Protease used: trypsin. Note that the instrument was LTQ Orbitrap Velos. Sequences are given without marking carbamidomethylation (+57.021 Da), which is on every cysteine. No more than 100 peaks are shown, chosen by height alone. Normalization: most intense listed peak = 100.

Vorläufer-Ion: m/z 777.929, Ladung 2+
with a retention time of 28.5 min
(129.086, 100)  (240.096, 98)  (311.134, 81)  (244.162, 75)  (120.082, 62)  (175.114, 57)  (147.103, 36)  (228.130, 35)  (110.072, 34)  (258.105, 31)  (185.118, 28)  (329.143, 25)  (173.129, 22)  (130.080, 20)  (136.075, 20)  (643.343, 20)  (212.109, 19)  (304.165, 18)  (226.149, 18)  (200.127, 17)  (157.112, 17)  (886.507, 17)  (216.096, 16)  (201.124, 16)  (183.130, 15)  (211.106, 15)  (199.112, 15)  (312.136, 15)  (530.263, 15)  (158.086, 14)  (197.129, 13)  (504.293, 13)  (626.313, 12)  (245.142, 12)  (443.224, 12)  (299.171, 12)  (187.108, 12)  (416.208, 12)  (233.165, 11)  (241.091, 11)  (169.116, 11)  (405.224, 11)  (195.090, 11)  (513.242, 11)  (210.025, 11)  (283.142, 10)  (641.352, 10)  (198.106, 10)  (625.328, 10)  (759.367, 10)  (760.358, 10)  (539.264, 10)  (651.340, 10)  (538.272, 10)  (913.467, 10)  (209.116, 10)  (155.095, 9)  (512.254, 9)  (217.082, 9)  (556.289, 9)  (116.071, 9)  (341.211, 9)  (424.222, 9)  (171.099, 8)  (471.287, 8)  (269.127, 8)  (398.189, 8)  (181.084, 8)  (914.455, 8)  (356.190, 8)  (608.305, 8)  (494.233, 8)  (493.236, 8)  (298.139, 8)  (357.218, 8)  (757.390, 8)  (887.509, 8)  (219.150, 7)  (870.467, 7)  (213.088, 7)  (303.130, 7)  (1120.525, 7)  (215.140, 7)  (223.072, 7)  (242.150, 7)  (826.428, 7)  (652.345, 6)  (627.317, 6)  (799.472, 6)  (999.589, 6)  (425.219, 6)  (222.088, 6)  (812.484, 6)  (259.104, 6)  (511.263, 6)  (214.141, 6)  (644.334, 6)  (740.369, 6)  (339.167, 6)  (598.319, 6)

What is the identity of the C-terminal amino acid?
Lysine, written K.

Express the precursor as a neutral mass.
1553.843 Da, which is the difference m/z − 1.00728 multiplied by 2.

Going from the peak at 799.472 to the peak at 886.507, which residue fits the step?
Delta = 87.035; match: serine (S) (residue mass 87.032).

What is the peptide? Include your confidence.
{"EQALNLSSQLNIPK": 0.99}

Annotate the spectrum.
* 240.096 = b2-H2O
* 244.162 = y2
* 258.105 = b2
* 299.171 = ALN internal
* 303.130 = SSQ internal
* 311.134 = b3-H2O
* 312.136 = b3-H2O M+1
* 329.143 = b3
* 356.190 = QLN internal
* 424.222 = b4-H2O
* 443.224 = SQLN internal
* 471.287 = y4
* 538.272 = b5-H2O
* 651.340 = b6-H2O
* 652.345 = b6-H2O M+1
* 799.472 = y7
* 886.507 = y8
* 887.509 = y8 M+1
* 999.589 = y9

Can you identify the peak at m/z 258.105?
The m/z 258.105 peak is b2, meaning the first 2 residues (EQ), charge 1+.

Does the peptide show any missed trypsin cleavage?
None.

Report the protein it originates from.
Protein PTHB1 (Bbs9, Q811G0), residues 789 to 802.

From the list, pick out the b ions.
b2 and b3.